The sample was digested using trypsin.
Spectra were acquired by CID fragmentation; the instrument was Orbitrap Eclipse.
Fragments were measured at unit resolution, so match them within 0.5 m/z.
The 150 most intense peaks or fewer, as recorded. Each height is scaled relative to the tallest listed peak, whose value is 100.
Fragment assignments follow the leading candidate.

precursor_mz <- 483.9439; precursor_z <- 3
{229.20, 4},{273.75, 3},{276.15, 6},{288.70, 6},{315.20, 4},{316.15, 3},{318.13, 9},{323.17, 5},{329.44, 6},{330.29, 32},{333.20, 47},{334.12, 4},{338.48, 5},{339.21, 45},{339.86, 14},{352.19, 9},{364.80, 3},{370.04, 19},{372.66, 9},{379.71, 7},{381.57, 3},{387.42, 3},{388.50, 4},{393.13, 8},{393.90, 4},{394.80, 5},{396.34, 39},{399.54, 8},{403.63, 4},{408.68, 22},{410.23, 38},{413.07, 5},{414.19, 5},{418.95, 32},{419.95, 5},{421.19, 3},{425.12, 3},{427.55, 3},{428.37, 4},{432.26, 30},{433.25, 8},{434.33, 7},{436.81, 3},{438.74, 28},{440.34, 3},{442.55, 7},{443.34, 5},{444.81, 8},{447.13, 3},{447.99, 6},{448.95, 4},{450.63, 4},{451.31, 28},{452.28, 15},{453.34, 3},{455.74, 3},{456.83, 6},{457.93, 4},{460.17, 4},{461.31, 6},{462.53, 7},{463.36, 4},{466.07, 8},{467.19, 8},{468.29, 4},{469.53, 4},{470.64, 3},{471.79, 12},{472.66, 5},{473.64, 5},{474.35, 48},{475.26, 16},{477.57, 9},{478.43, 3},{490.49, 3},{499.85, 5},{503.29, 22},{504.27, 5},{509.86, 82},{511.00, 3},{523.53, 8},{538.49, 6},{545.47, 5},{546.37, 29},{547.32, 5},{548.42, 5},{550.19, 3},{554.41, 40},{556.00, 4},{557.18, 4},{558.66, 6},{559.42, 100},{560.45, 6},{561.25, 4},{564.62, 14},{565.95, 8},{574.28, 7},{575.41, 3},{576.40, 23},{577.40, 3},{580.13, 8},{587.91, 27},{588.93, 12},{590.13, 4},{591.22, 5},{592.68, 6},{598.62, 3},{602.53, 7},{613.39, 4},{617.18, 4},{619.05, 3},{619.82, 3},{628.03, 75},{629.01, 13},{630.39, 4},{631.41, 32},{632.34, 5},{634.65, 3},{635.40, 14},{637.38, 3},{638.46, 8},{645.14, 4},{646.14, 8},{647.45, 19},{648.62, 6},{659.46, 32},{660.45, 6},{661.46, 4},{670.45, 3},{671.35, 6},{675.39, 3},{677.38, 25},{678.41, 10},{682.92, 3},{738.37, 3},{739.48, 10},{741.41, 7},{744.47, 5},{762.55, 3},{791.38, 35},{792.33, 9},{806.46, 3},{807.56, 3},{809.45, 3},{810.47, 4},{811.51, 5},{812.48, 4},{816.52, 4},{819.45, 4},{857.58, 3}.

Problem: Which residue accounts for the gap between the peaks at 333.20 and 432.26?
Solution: Difference 99.06, in line with valine (V) (residue mass 99.07).

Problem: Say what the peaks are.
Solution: 276.15 is y2; 333.20 is y3; 396.34 is y8++; 432.26 is y4; 438.74 is b5++; 474.35 is b6++; 503.29 is y5; 504.27 is y5 isotope; 546.37 is b2; 547.32 is b2 isotope; 559.42 is b8++; 587.91 is b9++; 631.41 is y7 or a3; 659.46 is b3; 660.45 is b3 isotope; 791.38 is y8; 792.33 is y8 isotope; 819.45 is b4

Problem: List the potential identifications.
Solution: [+304.2071]-QLLC[+57.0215]GAAVGTR [high]